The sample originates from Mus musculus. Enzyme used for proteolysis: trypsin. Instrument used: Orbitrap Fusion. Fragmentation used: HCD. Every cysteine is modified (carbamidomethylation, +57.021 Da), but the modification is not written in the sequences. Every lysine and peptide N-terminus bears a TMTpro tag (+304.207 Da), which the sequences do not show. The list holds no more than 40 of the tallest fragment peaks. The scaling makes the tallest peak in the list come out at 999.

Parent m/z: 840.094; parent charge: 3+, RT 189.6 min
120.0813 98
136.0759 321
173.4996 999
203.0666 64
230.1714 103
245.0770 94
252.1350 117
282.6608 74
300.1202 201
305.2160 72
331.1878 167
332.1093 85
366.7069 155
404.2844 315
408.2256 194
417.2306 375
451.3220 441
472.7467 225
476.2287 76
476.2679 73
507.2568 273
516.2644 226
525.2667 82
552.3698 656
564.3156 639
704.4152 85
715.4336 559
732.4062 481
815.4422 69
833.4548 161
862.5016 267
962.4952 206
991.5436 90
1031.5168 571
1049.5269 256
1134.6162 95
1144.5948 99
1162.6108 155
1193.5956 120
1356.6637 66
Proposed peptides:
1) VCPATESIYSDEFYTK, confident
PTMs: only the fixed ones
Bonds covered: 13 of 15
Source protein: Ubiquitin-like modifier-activating enzyme 6 (Uba6, Q8C7R4)
Measured neutral mass: 2517.260 Da
Interpreted peaks:
120.0813 98 F immonium
136.0759 321 Y immonium
173.4996 999 unassigned
203.0666 64 SD internal
230.1714 103 unassigned
245.0770 94 DE internal
252.1350 117 unassigned
282.6608 74 unassigned
300.1202 201 unassigned
305.2160 72 cleaved tag
331.1878 167 unassigned
332.1093 85 SDE internal
366.7069 155 unassigned
404.2844 315 b1
408.2256 194 unassigned
417.2306 375 unassigned
451.3220 441 y1
472.7467 225 unassigned
476.2287 76 unassigned
476.2679 73 unassigned
507.2568 273 unassigned
516.2644 226 unassigned
525.2667 82 unassigned
552.3698 656 y2
564.3156 639 b2
704.4152 85 a4
715.4336 559 y3
732.4062 481 b4
815.4422 69 b5-H2O
833.4548 161 b5
862.5016 267 y4
962.4952 206 b6
991.5436 90 y5
1031.5168 571 b7-H2O
1049.5269 256 b7
1134.6162 95 a8
1144.5948 99 b8-H2O
1162.6108 155 b8
1193.5956 120 y7
1356.6637 66 y8